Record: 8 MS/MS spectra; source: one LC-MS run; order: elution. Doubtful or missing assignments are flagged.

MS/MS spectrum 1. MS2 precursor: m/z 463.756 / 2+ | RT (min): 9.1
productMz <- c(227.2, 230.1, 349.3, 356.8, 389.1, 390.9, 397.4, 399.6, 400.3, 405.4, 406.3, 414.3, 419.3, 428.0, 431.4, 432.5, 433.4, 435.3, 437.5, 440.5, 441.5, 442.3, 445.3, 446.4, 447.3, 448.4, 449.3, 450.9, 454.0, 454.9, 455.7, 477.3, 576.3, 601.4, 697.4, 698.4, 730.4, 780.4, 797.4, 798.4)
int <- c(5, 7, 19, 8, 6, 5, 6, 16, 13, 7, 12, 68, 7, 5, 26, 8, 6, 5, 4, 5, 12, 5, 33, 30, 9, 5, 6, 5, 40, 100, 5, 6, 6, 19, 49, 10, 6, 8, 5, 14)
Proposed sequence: KTPAQ[Deamidated]PQR, probability 40%
Identified fragments:
mz,ion
400.3,y3+ +PQR
697.4,y6+ +PAQ[Deamidated]
349.3,y6++
798.4,y7+ +T
399.6,y7++
230.1,b2+ +KT
780.4,y7-H2O+
454.9,prec-H2O++
698.4,y6+ isotope

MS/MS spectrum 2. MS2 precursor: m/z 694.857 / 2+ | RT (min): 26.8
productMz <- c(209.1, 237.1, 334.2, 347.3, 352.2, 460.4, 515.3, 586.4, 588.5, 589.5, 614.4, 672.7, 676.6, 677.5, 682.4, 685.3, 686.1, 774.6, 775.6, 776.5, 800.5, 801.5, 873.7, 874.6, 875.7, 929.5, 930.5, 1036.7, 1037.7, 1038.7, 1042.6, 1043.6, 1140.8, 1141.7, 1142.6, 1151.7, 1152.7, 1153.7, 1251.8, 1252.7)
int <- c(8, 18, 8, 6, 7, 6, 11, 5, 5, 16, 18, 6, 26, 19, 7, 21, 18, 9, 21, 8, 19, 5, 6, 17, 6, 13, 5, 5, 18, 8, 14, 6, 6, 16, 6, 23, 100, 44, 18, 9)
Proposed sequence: HVDYVADQ[Deamidated]IVTK, probability 95%
Elemental formula: C62H97N15O21
Matched intensity: 73%
Order not fixed by the main ion series: A6-D7, T11-K12
Identified fragments:
mz,ion
347.3,y3+ +VTK
460.4,y4+ +I
589.5,y5+ +Q[Deamidated]
775.6,y7+ +AD
874.6,y8+ +V
1037.7,y9+ +Y
1152.7,y10+ +D
1251.8,y11+ +V
237.1,b2+ +HV
352.2,b3+ +D
515.3,b4+ +Y
614.4,b5+ +V
800.5,b7+ +AD
929.5,b8+ +Q[Deamidated]
1042.6,b9+ +I
1141.7,b10+ +V
209.1,a2+
586.4,a5+
776.5,y7+ isotope
801.5,b7+ isotope
875.7,y8+ isotope
930.5,b8+ isotope
1038.7,y9+ isotope
1043.6,b9+ isotope
1142.6,b10+ isotope
1153.7,y10+ isotope
1252.7,y11+ isotope

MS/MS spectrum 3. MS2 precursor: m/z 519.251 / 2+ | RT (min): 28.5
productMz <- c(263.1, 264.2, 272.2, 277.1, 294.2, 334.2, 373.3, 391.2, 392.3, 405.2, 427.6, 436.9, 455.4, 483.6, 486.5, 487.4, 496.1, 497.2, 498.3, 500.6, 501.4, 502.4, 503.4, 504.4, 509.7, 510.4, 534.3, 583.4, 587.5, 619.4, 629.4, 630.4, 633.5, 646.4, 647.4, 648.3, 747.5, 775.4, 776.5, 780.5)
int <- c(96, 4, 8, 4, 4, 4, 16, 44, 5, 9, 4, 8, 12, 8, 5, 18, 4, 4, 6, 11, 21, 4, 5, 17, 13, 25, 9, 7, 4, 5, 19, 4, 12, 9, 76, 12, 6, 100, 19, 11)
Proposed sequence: AGEM[Oxidation]ELKPF, probability 99%
Elemental formula: C46H72N10O15S
Matched intensity: 80%
Order not fixed by the main ion series: A1-G2
Identified fragments:
mz,ion
263.1,y2+ +PF
391.2,y3+ +K
504.4,y4+ +L
633.5,y5+ +E
780.5,y6+ +M[Oxidation]
455.4,y7++ +E
405.2,b4+
534.3,b5+ +E
647.4,b6+ +L
775.4,b7+ +K
436.9,b8++ +P
373.3,y3-H2O+
487.4,y4-NH3+
629.4,b6-H2O+
619.4,a6+
747.5,a7+
510.4,prec-H2O++
392.3,y3+ isotope
630.4,b6-H2O+ isotope
648.3,b6+ isotope
776.5,b7+ isotope

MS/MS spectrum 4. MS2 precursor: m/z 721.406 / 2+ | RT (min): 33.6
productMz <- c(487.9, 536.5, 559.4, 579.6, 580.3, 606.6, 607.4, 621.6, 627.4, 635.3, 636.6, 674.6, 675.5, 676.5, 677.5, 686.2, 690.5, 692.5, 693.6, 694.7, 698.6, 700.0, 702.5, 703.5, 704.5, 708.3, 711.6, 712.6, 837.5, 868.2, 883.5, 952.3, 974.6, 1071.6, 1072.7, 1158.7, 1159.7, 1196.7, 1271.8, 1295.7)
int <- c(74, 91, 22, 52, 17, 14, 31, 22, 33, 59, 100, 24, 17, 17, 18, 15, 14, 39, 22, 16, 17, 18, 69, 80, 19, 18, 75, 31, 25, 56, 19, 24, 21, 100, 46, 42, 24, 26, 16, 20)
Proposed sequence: AVISPHYDSLLVK, probability 99%
Elemental formula: C67H108N16O19
Matched intensity: 46%
Order not fixed by the main ion series: S9-L11
Identified fragments:
mz,ion
559.4,y5+
674.6,y6+ +D
837.5,y7+ +Y
974.6,y8+ +H
487.9,y8++
1071.6,y9+ +P
536.5,y9++
1158.7,y10+ +S
1271.8,y11+ +I
636.6,y11++
686.2,y12++ +V
883.5,b8+
1196.7,b11+ +SLL
1295.7,b12+ +V
1072.7,y9+ isotope
1159.7,y10+ isotope

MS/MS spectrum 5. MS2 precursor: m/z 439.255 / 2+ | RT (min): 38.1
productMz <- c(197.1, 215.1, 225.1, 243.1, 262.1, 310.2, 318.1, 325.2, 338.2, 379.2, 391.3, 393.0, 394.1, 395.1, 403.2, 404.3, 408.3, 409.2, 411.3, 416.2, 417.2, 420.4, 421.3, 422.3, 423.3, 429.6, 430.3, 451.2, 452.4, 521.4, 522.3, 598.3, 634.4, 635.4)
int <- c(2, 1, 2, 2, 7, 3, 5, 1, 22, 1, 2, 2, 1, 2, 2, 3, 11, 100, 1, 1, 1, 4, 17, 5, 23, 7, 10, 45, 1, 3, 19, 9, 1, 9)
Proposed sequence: ELLIFN[Deamidated]K, probability 95%
Elemental formula: C42H68N8O12
Matched intensity: 71%
Order not fixed by the main ion series: E1-L2, N6-K7
Identified fragments:
mz,ion
262.1,y2+ +N[Deamidated]K
409.2,y3+ +F
522.3,y4+ +I
635.4,y5+ +L
318.1,y5++
243.1,b2+ +EL
225.1,b2-H2O+
338.2,b3-H2O+
451.2,b4-H2O+
598.3,b5-H2O+
430.3,prec-H2O++
452.4,b4-H2O+ isotope

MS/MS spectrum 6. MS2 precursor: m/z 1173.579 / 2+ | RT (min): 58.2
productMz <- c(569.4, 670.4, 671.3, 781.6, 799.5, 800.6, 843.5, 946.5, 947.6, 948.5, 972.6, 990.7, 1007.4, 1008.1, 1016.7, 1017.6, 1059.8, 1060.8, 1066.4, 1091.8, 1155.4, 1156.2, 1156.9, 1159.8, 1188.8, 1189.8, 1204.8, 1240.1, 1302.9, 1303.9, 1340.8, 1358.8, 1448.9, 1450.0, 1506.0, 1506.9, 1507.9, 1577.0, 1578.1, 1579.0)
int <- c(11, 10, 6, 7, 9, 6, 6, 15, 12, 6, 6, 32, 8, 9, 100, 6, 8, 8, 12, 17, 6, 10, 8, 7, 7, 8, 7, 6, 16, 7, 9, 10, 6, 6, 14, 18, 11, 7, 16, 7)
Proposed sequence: SEVPEDLAGFIELFQ[Deamidated]TPSHTK, probability 85%
Elemental formula: C106H160N24O36
Matched intensity: 24%
Order not fixed by the main ion series: S1-L7, F10-I11, P17-K21
Identified fragments:
mz,ion
569.4,y5+
670.4,y6+ +T
799.5,y7+ +Q[Deamidated]
946.5,y8+ +F
1059.8,y9+ +L
1188.8,y10+ +E
1448.9,y12+ +FI
1506.0,y13+ +G
1577.0,y14+ +A
781.6,y7-H2O+
1091.8,b20-H2O++
1450.0,y12+ isotope

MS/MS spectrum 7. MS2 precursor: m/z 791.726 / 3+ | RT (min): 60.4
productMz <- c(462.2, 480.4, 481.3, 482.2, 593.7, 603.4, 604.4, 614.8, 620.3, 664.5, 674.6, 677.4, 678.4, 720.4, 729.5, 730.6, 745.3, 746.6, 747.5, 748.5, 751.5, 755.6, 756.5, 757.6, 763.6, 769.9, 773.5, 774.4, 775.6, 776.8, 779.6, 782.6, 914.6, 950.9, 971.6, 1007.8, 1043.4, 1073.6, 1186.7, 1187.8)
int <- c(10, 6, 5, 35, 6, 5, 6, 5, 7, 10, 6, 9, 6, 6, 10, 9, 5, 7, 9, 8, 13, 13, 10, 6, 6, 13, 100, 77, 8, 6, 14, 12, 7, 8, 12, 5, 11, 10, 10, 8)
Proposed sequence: FLVLDEADGLLSQ[Deamidated]GYSDFINR, probability 80%
Identified fragments:
mz,ion
664.5,y5+
751.5,y6+ +S
914.6,y7+ +Y
971.6,y8+ +G
950.9,y17++
1007.8,y18++ +L
1073.6,b10+
1186.7,b11+ +L
1043.4,b19++
1187.8,b11+ isotope

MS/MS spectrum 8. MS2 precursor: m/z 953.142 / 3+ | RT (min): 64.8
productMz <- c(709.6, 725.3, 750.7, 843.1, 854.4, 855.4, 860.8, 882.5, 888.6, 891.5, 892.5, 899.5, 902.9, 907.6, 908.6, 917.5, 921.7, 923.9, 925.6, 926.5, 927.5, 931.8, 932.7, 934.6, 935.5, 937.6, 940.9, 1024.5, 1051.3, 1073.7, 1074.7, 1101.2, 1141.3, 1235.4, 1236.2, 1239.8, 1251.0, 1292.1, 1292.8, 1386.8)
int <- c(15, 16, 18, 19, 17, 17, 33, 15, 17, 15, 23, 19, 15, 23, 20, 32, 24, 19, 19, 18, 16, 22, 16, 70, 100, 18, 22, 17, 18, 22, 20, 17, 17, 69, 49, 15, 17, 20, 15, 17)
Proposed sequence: SGPPGEEAQ[Deamidated]VASQFIADVIEN[Deamidated]SQIIQK, probability 25% or SGPPGEEAQ[Deamidated]VASQFIADVIENSQ[Deamidated]IIQK, probability 20% or SGPPGEEAQ[Deamidated]VASQFIADVIENSQIIQ[Deamidated]K, probability 10%
Identified fragments for the leading candidate:
mz,ion
1073.7,y9+
917.5,y16++
725.3,b8+
854.4,b9+ +Q[Deamidated]
1024.5,b11+ +VA
1386.8,b14+ +SQF
750.7,b15++ +I
1235.4,b24++
1292.1,b25++ +I
935.5,b10-H2O+

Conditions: The sample was taken from Homo sapiens. Conditions of this sample: strain: HEK293T; material: cells; treatment: bait: MALAT1-targeting guide RNA; method: CARPID proximity labelling, LC-MS/MS. The proteins were cleaved with trypsin. Expect fragment mass errors of up to 0.5 m/z.